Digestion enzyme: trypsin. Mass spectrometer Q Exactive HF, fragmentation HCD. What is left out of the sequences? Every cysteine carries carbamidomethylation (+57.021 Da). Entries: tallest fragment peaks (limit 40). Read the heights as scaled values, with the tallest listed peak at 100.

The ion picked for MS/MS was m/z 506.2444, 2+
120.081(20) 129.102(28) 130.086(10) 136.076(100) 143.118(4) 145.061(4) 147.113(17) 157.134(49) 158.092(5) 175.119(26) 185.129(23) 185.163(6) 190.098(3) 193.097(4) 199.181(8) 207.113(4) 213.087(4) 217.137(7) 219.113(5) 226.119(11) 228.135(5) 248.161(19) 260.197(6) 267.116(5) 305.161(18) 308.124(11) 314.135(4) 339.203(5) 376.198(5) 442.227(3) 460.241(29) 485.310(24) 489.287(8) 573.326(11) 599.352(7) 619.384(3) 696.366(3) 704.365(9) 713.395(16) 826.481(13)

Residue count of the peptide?
A total of 9 residues.

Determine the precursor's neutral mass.
Take the m/z, subtract 1.00728, multiply what remains by 2, and you get 1010.474 Da.

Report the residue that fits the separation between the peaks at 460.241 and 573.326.
Observed difference: 113.085. Matching residue: leucine or isoleucine (L/I). Residue mass: 113.084.

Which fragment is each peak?
147.113 y1
248.161 y2
460.241 y4
573.326 y5
704.365 y6
145.061 b2
308.124 b3
129.102 y1-H2O
130.086 y1-NH3
442.227 y4-H2O
314.135 int. PDT
136.076 imm(Y)

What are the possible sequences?
SGYMLPDTK
Reliability: very strong, 99%

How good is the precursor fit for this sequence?
0.0 ppm, based on a calculated m/z of 506.2444.

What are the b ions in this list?
b2 and b3.

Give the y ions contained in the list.
y1, y2, y4, y5 and y6.

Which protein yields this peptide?
Endoplasmin (HSP90B1, P08110), residues 724 to 732; it is shared, with other genes numbering 2.